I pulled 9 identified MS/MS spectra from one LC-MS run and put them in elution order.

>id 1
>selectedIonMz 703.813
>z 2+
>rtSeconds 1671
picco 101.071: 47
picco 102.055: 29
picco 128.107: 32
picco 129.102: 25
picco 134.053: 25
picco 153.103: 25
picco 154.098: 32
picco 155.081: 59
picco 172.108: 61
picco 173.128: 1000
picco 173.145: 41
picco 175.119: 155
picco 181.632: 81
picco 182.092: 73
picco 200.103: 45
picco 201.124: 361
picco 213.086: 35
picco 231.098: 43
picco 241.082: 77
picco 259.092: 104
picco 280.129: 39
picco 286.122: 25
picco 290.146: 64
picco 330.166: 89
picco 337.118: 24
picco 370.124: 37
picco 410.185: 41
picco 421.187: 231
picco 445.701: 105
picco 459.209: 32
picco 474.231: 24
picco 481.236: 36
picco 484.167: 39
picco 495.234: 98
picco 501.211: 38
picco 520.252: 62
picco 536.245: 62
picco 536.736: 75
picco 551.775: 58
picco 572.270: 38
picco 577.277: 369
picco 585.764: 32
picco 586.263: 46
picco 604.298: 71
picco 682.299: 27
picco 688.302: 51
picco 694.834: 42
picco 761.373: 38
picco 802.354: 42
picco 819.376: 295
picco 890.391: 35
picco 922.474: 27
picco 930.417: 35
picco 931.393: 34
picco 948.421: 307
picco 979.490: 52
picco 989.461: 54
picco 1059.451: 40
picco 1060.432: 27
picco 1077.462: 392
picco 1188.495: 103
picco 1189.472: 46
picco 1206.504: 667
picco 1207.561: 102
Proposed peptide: TVEEENQGVMDR 99%
Mods: none | Bonds covered: 9 of 11 | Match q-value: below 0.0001
What each peak is: 101.071 immonium Q, 102.055 immonium E, 173.128 a2+, 175.119 y1+, 201.124 b2+, 231.098 internal EE-CO, 241.082 internal EE-H2O, 259.092 internal EE, 290.146 y2+, 330.166 b3+, 421.187 y3+, 459.209 b4+, 520.252 y4+, 577.277 y5+, 688.302 y6-NH3+, 802.354 y7-NH3+, 819.376 y7+, 930.417 y8-H2O+, 931.393 y8-NH3+, 948.421 y8+, 1059.451 y9-H2O+, 1060.432 y9-NH3+, 1077.462 y9+, 1188.495 y10-H2O+, 1189.472 y10-NH3+, 1206.504 y10+

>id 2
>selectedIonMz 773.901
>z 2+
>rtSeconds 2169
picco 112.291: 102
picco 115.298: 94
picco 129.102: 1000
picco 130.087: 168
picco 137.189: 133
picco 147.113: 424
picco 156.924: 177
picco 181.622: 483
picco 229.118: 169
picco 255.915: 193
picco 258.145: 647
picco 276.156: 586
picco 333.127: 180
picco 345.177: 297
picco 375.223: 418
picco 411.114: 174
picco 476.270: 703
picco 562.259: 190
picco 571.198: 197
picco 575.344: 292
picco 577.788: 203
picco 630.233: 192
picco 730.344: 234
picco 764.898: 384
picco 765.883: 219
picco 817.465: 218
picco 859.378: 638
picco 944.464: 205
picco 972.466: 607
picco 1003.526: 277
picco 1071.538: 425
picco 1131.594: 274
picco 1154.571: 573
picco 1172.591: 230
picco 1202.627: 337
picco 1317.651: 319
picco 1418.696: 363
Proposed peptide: KTDAQADEIVTVEK 99%
Mods: none | Bonds covered: 12 of 13 | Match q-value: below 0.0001
What each peak is: 129.102 y1-H2O+, 130.087 y1-NH3+, 147.113 y1+, 229.118 internal VE, 258.145 y2-H2O+, 276.156 y2+, 345.177 b3+, 375.223 y3+, 476.270 y4+, 575.344 y5+, 577.788 b11-H2O++, 730.344 b7+, 764.898 precursor-H2O++, 817.465 y7+, 859.378 b8+, 944.464 a9+, 972.466 b9+, 1003.526 y9+, 1071.538 b10+, 1131.594 y10+, 1154.571 b11-H2O+, 1172.591 b11+, 1202.627 y11+, 1317.651 y12+, 1418.696 y13+

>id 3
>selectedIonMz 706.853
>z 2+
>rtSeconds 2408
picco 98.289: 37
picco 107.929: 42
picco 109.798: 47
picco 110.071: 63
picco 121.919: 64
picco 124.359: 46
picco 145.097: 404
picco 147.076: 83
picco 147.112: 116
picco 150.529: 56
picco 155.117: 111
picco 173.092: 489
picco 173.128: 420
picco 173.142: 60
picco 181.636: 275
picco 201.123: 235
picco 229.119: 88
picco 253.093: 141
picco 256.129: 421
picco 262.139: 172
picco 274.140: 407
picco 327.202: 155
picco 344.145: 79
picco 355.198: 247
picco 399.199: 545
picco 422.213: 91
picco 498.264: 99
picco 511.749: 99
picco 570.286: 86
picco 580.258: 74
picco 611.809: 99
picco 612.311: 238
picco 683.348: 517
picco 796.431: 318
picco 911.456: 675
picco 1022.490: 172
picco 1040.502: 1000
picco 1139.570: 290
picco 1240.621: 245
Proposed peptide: TATVEDIANVHDK 99%
Mods: none | Bonds covered: 11 of 12 | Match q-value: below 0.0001
What each peak is: 110.071 immonium H, 145.097 a2+, 147.112 y1+, 173.092 b2+, 173.128 internal TV-CO, 201.123 internal TV, 229.119 internal VE, 253.093 internal HD, 256.129 b3-H2O+, 262.139 y2+, 274.140 b3+, 344.145 internal VED, 355.198 b4-H2O+, 399.199 y3+, 422.213 internal ANVH, 498.264 y4+, 511.749 y9-H2O++, 570.286 y10++, 611.809 y11-H2O++, 612.311 y5+, 683.348 y6+, 796.431 y7+, 911.456 y8+, 1022.490 y9-H2O+, 1040.502 y9+, 1139.570 y10+, 1240.621 y11+

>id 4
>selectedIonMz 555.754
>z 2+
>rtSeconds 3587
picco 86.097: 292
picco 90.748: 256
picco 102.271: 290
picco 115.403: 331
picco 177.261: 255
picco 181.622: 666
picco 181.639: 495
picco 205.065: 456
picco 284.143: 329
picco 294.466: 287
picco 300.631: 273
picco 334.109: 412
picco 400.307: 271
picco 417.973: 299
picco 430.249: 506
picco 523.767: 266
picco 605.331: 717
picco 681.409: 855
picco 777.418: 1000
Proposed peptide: M[+15.9949]GETAPFWR 85%
Mods: oxidation on M1 | Bonds covered: 3 of 8 | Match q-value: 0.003
What each peak is: 205.065 b2+, 334.109 b3+, 605.331 y4+, 777.418 y6+

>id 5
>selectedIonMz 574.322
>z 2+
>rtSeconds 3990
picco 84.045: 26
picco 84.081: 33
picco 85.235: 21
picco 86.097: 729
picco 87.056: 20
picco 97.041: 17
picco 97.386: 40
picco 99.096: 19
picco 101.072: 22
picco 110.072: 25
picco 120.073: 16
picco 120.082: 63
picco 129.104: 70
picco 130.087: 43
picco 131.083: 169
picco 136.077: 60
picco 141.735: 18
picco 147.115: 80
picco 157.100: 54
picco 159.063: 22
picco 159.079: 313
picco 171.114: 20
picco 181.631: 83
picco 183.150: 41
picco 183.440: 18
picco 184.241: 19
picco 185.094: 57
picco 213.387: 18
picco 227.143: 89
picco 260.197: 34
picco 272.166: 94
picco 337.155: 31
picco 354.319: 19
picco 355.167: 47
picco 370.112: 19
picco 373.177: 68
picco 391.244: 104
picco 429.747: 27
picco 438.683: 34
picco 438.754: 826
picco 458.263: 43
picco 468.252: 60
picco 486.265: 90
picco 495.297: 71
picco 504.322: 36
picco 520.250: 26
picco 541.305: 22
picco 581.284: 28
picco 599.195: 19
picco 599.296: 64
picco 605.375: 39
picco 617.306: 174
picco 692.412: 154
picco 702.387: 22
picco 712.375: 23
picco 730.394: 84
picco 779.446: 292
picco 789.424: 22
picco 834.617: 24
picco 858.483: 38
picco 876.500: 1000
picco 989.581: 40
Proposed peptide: SALPSSTIMIK 99%
Mods: none | Bonds covered: 9 of 10 | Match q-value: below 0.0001 | Source protein: ATP-dependent Clp protease proteolytic subunit-related protein 4, chloroplastic (CLPR4, Q8LB10)
What each peak is: 84.081 immonium K-NH3, 86.097 immonium L/I, 129.104 y1-H2O+, 130.087 y1-NH3+, 131.083 a2+, 147.115 y1+, 157.100 internal PS-CO, 159.079 b2+, 185.094 internal PS, 260.197 y2+, 272.166 b3+, 373.177 internal PSST, 391.244 y3+, 429.747 y8-H2O++, 438.754 y8++, 486.265 internal PSSTI, 495.297 y9++, 504.322 y4+, 605.375 y5+, 617.306 internal PSSTIM, 692.412 y6+, 779.446 y7+, 858.483 y8-H2O+, 876.500 y8+, 989.581 y9+

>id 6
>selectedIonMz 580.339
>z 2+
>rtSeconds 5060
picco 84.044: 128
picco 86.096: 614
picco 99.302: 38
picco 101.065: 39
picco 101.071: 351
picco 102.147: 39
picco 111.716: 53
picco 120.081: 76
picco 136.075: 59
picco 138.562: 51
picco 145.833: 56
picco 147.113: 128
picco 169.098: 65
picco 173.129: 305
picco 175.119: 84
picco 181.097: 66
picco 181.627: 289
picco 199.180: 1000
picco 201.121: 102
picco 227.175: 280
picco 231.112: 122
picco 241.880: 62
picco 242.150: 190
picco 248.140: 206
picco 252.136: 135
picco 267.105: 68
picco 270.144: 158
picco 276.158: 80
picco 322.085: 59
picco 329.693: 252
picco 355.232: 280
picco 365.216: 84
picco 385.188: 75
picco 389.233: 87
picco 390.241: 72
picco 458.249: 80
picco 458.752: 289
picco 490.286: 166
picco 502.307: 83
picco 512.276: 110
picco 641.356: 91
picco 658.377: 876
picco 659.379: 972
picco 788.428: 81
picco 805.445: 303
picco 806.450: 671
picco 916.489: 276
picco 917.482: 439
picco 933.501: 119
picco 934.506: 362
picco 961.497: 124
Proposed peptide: LLQFPATLEK 99%
Mods: none | Bonds covered: 7 of 9 | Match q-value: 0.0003
What each peak is: 84.044 immonium E-H2O, 86.096 immonium L/I, 101.071 immonium Q, 120.081 immonium F, 147.113 y1+, 169.098 internal PA, 199.180 a2+, 227.175 b2+, 242.150 internal LQ, 252.136 internal PAT-H2O, 270.144 internal PAT, 276.158 y2+, 329.693 y6++, 355.232 b3+, 389.233 y3+, 458.249 y8-H2O++, 490.286 y4+, 502.307 b4+, 641.356 y6-NH3+, 658.377 y6+, 788.428 y7-NH3+, 805.445 y7+, 916.489 y8-NH3+, 933.501 y8+

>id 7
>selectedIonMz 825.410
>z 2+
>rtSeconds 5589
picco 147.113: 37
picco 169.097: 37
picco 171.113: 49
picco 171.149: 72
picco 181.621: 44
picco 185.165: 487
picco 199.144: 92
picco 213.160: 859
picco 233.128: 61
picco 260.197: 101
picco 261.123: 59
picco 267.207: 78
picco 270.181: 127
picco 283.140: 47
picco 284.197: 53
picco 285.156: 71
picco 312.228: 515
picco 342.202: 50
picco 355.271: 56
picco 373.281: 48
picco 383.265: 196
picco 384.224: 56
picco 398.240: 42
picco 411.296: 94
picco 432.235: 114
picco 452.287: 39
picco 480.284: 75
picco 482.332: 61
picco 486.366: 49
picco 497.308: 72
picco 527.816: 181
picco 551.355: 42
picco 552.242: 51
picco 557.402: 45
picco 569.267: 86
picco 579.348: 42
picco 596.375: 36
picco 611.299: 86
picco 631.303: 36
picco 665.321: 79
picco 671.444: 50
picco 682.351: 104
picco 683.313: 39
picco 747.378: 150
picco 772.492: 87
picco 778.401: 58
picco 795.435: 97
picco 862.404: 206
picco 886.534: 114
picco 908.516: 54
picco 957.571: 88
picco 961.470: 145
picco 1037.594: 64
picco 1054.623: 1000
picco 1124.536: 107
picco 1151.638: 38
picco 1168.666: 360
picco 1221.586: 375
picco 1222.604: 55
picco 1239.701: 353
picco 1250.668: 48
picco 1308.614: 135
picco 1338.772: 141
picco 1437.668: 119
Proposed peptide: LVESPYVDSIDWAR 99%
Mods: none | Bonds covered: 8 of 13 | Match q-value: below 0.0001
What each peak is: 185.165 a2+, 213.160 b2+, 342.202 b3+, 432.235 y3+, 611.299 y10++, 747.378 y6+, 862.404 y7+, 961.470 y8+, 1124.536 y9+, 1221.586 y10+, 1308.614 y11+, 1437.668 y12+
Probable co-eluting peptide: VLVVANPANTNALILK/2 at m/z 825.50, with 147.113 y1+, 260.197 y2+, 312.228 b3+, 373.281 y3+, 411.296 b4+, 482.332 b5+, 486.366 y4+, 557.402 y5+, 596.375 b6+, 671.444 y6+, 772.492 y7+, 886.534 y8+, 957.571 y9+, 1054.623 y10+, 1168.666 y11+, 1239.701 y12+, 1338.772 y13+

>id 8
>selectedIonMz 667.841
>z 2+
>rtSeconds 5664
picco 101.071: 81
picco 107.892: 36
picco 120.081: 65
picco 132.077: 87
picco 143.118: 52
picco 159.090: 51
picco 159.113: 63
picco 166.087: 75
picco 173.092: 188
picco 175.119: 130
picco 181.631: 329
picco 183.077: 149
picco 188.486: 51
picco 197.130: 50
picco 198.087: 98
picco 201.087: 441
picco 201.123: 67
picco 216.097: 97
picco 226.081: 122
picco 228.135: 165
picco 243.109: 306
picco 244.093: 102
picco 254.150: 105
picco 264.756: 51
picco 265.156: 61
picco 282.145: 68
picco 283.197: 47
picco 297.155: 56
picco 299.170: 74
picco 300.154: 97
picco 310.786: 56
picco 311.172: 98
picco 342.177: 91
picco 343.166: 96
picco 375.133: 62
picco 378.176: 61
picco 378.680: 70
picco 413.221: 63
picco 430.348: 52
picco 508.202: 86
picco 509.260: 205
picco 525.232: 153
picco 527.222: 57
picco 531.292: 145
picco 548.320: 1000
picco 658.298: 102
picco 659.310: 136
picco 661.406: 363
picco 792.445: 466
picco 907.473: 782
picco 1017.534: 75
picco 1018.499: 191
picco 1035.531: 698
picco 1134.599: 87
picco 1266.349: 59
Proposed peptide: EAVQDMLPYLR 99%
Mods: none | Bonds covered: 7 of 10 | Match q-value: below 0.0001
What each peak is: 101.071 immonium Q, 173.092 a2+, 175.119 y1+, 183.077 b2-H2O+, 201.087 b2+, 216.097 internal QD-CO, 228.135 internal VQ, 244.093 internal QD, 282.145 b3-H2O+, 299.170 internal AVQ, 300.154 b3+, 375.133 internal QDM, 509.260 y8-H2O++, 525.232 b5-H2O+, 531.292 y4-NH3+, 548.320 y4+, 661.406 y5+, 792.445 y6+, 907.473 y7+, 1018.499 y8-NH3+, 1035.531 y8+, 1134.599 y9+

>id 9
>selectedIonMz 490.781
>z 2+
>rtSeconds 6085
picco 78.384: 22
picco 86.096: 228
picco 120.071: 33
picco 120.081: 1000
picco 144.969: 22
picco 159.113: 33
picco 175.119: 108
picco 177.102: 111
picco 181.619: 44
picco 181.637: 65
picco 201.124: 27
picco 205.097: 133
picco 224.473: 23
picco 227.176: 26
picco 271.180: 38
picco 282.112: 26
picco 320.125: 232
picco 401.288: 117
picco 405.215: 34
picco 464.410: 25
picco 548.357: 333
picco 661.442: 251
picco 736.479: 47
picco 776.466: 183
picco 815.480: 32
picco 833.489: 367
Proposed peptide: FGDLFLLR 99%
Mods: none | Bonds covered: 6 of 7 | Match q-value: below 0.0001
What each peak is: 86.096 immonium L/I, 120.081 immonium F, 175.119 y1+, 177.102 a2+, 205.097 b2+, 227.176 internal LL, 271.180 y2-NH3+, 320.125 b3+, 401.288 y3+, 548.357 y4+, 661.442 y5+, 776.466 y6+, 815.480 y7-H2O+, 833.489 y7+

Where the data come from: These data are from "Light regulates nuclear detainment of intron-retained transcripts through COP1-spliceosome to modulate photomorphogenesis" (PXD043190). Material from Arabidopsis thaliana was analysed. Recorded for this sample: genotype: DCS1 overexpression (YFP tag); treatment: immunoprecipitation bait DCS1 (YFP tag). For digestion, trypsin was used. Fragmentation was carried out by HCD, with Orbitrap Fusion as the instrument.